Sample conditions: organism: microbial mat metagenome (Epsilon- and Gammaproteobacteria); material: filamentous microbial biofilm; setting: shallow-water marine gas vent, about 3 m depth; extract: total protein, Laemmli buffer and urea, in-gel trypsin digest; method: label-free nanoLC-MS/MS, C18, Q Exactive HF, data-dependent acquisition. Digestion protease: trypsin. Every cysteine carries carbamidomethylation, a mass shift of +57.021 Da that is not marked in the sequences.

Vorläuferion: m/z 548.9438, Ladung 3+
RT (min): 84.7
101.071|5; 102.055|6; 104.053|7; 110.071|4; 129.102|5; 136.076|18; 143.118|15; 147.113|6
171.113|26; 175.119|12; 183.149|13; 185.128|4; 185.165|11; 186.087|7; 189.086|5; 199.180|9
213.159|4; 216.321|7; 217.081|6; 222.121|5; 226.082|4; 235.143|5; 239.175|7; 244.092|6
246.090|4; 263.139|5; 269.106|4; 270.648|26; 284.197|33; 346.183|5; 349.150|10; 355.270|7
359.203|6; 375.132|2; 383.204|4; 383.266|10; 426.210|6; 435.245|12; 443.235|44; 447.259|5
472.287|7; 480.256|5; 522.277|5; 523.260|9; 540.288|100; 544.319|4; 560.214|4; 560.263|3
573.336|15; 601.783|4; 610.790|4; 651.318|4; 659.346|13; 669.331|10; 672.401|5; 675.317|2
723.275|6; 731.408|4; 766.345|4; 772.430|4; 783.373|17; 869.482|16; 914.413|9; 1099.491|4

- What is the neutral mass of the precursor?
  M = (m/z − 1.00728) × 3 = 1643.810 Da.

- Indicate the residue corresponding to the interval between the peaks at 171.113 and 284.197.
  The gap is 113.084, which matches leucine or isoleucine (L/I), residue mass 113.084.

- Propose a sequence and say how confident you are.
  1. VALVYGQMNEPPGNR [99%]

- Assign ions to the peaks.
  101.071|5 Imm-Q; 102.055|6 Imm-E; 104.053|7 Imm-M; 110.071|4 n/a; 129.102|5 n/a; 136.076|18 Imm-Y; 143.118|15 a2; 147.113|6 n/a
171.113|26 b2; 175.119|12 y1; 183.149|13 n/a; 185.128|4 int. AL; 185.165|11 int. LV-CO; 186.087|7 int. GQ; 189.086|5 n/a; 199.180|9 n/a
213.159|4 int. LV; 216.321|7 n/a; 217.081|6 n/a; 222.121|5 y4^2; 226.082|4 int. NE-H2O; 235.143|5 int. VY-CO; 239.175|7 n/a; 244.092|6 int. NE
246.090|4 int. MN; 263.139|5 int. VY; 269.106|4 n/a; 270.648|26 y5^2; 284.197|33 b3; 346.183|5 y3; 349.150|10 int. YGQ; 355.270|7 a4
359.203|6 n/a; 375.132|2 int. MNE; 383.204|4 n/a; 383.266|10 b4; 426.210|6 y4-NH3; 435.245|12 n/a; 443.235|44 y4; 447.259|5 int. ALVY
472.287|7 n/a; 480.256|5 n/a; 522.277|5 n/a; 523.260|9 y5-NH3; 540.288|100 y5; 544.319|4 n/a; 560.214|4 n/a; 560.263|3 n/a
573.336|15 n/a; 601.783|4 n/a; 610.790|4 n/a; 651.318|4 y6-H2O; 659.346|13 n/a; 669.331|10 y6; 672.401|5 n/a; 675.317|2 n/a
723.275|6 n/a; 731.408|4 b7; 766.345|4 y7-NH3; 772.430|4 n/a; 783.373|17 y7; 869.482|16 n/a; 914.413|9 y8; 1099.491|4 y10

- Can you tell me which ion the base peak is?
  The peak at m/z 540.288 belongs to y5, i.e. the last 5 residues (PPGNR), charge 1+.

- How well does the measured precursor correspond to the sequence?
  m/z calculated: 548.9436. Resulting error: +0.4 ppm.

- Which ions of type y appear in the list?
  y1, y3, y4, y5, y6, y7, y8 and y10.